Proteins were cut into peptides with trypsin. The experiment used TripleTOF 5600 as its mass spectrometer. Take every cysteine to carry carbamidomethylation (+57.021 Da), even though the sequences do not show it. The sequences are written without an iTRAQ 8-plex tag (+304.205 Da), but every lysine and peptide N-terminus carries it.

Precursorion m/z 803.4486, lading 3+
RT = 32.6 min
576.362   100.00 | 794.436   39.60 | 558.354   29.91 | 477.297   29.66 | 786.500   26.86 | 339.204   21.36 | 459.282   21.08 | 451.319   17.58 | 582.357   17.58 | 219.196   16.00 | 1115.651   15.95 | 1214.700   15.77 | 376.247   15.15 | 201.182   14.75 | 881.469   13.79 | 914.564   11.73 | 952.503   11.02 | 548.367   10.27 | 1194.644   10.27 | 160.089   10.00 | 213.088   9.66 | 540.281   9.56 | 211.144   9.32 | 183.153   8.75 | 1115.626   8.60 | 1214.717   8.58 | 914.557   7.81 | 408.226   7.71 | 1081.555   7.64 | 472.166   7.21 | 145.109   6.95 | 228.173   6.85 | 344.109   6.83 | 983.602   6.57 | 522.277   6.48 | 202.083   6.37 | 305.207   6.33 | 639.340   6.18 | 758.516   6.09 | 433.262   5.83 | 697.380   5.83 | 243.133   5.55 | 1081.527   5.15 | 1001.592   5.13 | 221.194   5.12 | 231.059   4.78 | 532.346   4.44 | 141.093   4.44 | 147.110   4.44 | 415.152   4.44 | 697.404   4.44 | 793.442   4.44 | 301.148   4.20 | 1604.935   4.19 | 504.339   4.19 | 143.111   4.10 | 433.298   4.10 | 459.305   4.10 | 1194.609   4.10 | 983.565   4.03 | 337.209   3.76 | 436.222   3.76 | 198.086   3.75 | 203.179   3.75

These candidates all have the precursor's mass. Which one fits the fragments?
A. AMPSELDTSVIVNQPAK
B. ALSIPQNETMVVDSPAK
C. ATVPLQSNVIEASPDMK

Answer: C

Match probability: 0.99
Peak identities: 576.362 b3, 794.436 y4, 558.354 b3-H2O, 477.297 b2, 786.500 b5, 339.204 int PLQ, 459.282 b2-H2O, 451.319 y1, 582.357 y2, 1214.700 b9, 376.247 b1, 881.469 y5, 914.564 b6, 952.503 y6, 548.367 a3, 1194.644 y8, 213.088 int PD, 211.144 int PL, 1115.626 b8, 1081.555 y7, 202.083 int SN, 639.340 int PLQSNV, 697.380 y3, 243.133 int IE, 1001.592 b7, 301.148 int SNV